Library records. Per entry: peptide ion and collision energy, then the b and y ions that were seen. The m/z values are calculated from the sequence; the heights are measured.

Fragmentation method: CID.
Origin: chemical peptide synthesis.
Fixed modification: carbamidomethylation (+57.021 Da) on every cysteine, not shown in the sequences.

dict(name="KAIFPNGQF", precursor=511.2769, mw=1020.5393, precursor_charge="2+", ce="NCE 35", MZ=[166.086,200.139,279.176,294.145,313.223,351.166,364.708,428.737,460.292,465.209,557.345,562.262,671.388,709.330,728.409,822.414,856.468], ab=[260,20,130,120,290,40,110,1000,710,30,90,510,60,340,130,30,530], ion=["y1","b2","b5(2+)","y2","b3","y3","b7(2+)","b8(2+)","b4","y4","b5","y5","b6","y6","b7","y7","b8"])

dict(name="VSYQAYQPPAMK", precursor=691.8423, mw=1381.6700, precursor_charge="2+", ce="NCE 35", MZ=[278.153,349.190,350.171,417.713,446.243,478.230,543.296,549.267,598.792,642.308,671.354,712.330,834.418,840.389,905.455,937.441,1033.514,1034.494,1105.531,1236.572], ab=[40,10,60,10,40,130,1000,130,250,30,170,100,250,550,180,20,50,50,40,70], ion=["y2","y3","b3","y7(2+)","y4","b4","y5","b5","y10(2+)","y11(2+)","y6","b6","y7","b7","y8","b8","y9","b9","b10","b11"])

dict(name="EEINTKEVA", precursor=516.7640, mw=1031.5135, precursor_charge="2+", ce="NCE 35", MZ=[189.123,259.092,318.166,358.185,372.177,387.721,422.706,446.261,452.243,472.240,486.219,547.309,587.267,661.352,715.362,774.436,844.405,943.473], ab=[100,90,40,20,60,60,50,190,40,1000,80,180,50,280,30,140,190,50], ion=["y2","b2","y3","b6(2+)","b3","y7(2+)","b7(2+)","y4","y8(2+)","b8(2+)","b4","y5","b5","y6","b6","y7","b7","b8"])

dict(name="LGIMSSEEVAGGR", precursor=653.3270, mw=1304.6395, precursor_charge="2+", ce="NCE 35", MZ=[232.140,284.197,289.162,360.199,415.237,459.267,502.269,511.732,568.274,588.310,589.301,596.785,717.353,718.344,804.385,847.387,891.417,946.455,1017.492,1022.457,1074.514,1131.535,1135.541,1192.563], ab=[40,160,240,320,100,180,70,90,170,260,80,40,250,110,500,90,1000,170,210,540,40,20,20,20], ion=["y2","b3","y3","y4","b4","y5","b5","y10(2+)","y11(2+)","y6","b6","y12(2+)","y7","b7","y8","b8","y9","b9","b10","y10","b11","b12","y11","y12"])

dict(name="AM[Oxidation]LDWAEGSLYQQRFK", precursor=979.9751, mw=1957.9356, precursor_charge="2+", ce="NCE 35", MZ=[578.341,706.399,756.883,814.397,833.350,869.463,870.939,1069.579,1126.600,1255.643,1326.680,1512.759], ab=[125,250,1000,250,250,375,375,125,750,375,375,250], ion=["y4","y5","y12(2+)","y13(2+)","b7","y6","y14(2+)","y8","y9","y10","y11","y12"])

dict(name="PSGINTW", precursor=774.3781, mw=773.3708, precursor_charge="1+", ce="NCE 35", MZ=[242.114,306.145,355.198,420.188,469.241,533.272,570.288,590.293,677.325], ab=[130,130,565,261,1000,130,870,174,174], ion=["b3","y2","b4","y3","b5","y4","b6","y5","y6"])

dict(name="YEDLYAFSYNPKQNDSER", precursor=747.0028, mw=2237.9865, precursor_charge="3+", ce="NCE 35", MZ=[293.113,304.162,374.665,391.194,408.140,487.239,506.221,521.224,544.260,620.263,625.792,669.308,684.288,755.325,778.360,810.372,859.892,867.394,876.417,902.393,916.434,924.907,973.948,989.425,1038.469,1087.513,1152.488,1250.576,1337.608], ab=[160,10,20,90,260,20,40,100,1000,100,430,180,160,30,450,20,450,20,10,100,300,30,710,80,120,290,70,40,30], ion=["b2","y2","y6(2+)","y3","b3","y8(2+)","y4","b4","y9(2+)","y5","y10(2+)","y11(2+)","b5","b6","y13(2+)","b13(2+)","y14(2+)","b14(2+)","y7","b7","y15(2+)","b15(2+)","y16(2+)","b8","y17(2+)","y9","b9","y10","y11"])